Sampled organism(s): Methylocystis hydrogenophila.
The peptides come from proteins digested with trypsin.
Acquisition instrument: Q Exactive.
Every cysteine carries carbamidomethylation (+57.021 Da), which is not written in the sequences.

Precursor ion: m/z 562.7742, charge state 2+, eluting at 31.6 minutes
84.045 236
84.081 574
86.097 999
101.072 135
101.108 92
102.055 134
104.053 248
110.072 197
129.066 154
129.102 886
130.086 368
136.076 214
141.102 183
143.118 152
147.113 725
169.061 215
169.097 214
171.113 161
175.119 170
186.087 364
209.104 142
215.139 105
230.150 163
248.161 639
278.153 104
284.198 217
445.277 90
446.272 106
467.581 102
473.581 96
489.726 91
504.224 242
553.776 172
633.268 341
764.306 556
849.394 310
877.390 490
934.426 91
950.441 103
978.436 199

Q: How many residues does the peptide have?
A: Its length is 9 residues.

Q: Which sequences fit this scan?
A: RTMDEMLTK 99%

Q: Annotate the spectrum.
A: 84.045 imm(E-H2O); 84.081 imm(K-NH3); 86.097 imm(L/I); 101.108 imm(K); 102.055 imm(E); 104.053 imm(M); 129.102 y1-H2O; 130.086 y1-NH3; 147.113 y1; 215.139 internal-LT; 230.150 y2-H2O; 248.161 y2; 489.726 b8++; 504.224 b4; 553.776 prec-H2O++; 633.268 b5; 764.306 b6; 849.394 a7; 877.390 b7; 950.441 y8-H2O; 978.436 b8

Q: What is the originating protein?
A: DUF1476 domain-containing protein (F7D13_04390, A0ABX6EHA4, Methylocystis rosea), residues 90 to 98; the same sequence is also encoded elsewhere (other genes: 1).

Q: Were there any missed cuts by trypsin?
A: 1, namely after R1.

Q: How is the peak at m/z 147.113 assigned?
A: Identity of m/z 147.113: y1 - the last residue (K), charge 1+.

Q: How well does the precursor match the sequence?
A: Error in ppm: -2.4 (calculated m/z 562.7756).